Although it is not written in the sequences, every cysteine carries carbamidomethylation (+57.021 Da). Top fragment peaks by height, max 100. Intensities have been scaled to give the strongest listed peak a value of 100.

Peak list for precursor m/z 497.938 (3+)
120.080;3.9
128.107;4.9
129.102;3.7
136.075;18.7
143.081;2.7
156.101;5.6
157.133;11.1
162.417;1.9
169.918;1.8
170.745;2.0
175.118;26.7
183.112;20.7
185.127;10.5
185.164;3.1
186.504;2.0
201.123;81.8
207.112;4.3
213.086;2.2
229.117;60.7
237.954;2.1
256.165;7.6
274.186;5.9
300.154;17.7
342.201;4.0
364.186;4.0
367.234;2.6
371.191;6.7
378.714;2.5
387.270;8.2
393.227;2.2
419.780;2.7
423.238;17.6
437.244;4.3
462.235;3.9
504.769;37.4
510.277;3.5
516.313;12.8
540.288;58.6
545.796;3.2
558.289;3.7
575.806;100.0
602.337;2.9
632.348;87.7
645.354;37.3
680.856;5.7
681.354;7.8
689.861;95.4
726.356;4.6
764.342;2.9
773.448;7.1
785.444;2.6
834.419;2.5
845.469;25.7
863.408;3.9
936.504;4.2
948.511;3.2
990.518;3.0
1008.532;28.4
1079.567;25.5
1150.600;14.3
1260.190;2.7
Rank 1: no reliable match
Neutral mass: 1490.792 Da

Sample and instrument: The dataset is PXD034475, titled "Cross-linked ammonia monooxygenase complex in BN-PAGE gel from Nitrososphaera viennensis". Sampled organism(s): Nitrososphaera viennensis EN76. Digestion enzyme: trypsin. Instrument = Q Exactive HF; fragmentation = HCD.